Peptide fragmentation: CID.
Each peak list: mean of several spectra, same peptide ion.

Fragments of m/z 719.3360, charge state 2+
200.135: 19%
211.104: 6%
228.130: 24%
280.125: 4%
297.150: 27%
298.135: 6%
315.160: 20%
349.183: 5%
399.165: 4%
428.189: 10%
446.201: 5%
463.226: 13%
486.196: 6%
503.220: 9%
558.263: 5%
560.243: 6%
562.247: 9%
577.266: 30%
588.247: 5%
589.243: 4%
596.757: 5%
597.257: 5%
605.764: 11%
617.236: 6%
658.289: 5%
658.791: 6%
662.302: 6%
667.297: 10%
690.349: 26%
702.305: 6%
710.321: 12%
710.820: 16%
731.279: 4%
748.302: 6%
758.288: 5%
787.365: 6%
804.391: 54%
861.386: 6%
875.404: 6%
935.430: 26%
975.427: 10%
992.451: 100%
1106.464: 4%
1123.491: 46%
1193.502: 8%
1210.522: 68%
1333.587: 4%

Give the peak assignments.
349.183 -> y3; 463.226 -> y4; 577.266 -> y5; 690.349 -> y6; 804.391 -> y7; 935.430 -> y8; 992.451 -> y9; 1123.491 -> y10; 562.247 -> y10^2; 1210.522 -> y11; 605.764 -> y11^2; 662.302 -> y12^2; 228.130 -> b2; 315.160 -> b3; 446.201 -> b4; 503.220 -> b5; 748.302 -> b7; 861.386 -> b8; 975.427 -> b9; 560.243 -> y5-17; 787.365 -> y7-17; 1106.464 -> y10-17; 1193.502 -> y11-17; 596.757 -> y11-18^2; 597.257 -> y11-17^2; 211.104 -> b2-17; 297.150 -> b3-18; 298.135 -> b3-17; 428.189 -> b4-18; 486.196 -> b5-17; 617.236 -> b6-17; 731.279 -> b7-17; 200.135 -> a2; 710.321 -> prec-18^2; 710.820 -> prec-17^2

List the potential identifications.
1. NLSMGMNLNNMAK | 99%

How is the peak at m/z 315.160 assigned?
The peak at m/z 315.160 is assigned to b3, which represents the first 3 residues (NLS), charge 1+.